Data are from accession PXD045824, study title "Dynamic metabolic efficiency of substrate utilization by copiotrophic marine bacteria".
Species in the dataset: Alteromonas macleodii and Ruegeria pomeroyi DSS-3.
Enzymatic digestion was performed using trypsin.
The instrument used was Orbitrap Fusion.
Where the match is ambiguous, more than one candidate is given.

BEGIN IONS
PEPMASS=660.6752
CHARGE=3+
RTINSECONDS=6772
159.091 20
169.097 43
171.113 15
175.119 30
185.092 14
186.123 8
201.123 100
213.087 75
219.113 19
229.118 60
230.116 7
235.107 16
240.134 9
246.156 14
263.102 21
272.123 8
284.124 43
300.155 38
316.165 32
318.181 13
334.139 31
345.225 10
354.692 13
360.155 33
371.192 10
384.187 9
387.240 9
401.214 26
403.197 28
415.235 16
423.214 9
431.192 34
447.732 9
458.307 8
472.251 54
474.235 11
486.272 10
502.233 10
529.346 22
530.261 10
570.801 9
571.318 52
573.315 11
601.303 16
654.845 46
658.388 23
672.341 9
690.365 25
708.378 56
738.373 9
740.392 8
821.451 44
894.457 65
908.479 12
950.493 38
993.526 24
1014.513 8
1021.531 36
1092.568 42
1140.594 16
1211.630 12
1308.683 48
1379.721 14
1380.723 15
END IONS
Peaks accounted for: immonium W at 159.091; b2 at 169.097; int AV at 171.113; y1 at 175.119; int PD-28 at 185.092; int PD at 213.087; int FA at 219.113; int DF-28 at 235.107; int APA at 240.134; int DF at 263.102; b3 at 284.124; int PAF at 316.165; int FAV at 318.181; int DFA at 334.139; y6(2+) at 354.692; int PDF at 360.155; y3-17 at 384.187; y3 at 401.214; a4 at 403.197; int PAFV at 415.235; int VWH at 423.214; b4 at 431.192; y7(2+) at 447.732; y4 at 472.251; a5 at 474.235; b5 at 502.233; int PDFAV at 530.261; y9(2+) at 570.801; y5 at 571.318; b6 at 601.303; y11(2+) at 654.845; b7 at 672.341; y12(2+) at 690.365; y6 at 708.378; int PAFVWH at 738.373; y7 at 894.457; y8 at 993.526; y9 at 1140.594; y10 at 1211.630; y11 at 1308.683; y12 at 1379.721; y12+i at 1380.723
Interpretation: APDFAVAPAFVWHVAPER
Estimated confidence: very high
Alternatives: n/a
Chemical formula: C95H134N24O23
Theoretical neutral mass: 1979.0054 Da
Mass error: -0.8 ppm
Cleavages seen: 15 of 17
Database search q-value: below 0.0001
Source protein: AAA+ ATPase domain-containing protein (SPO2680, Q5LQ16)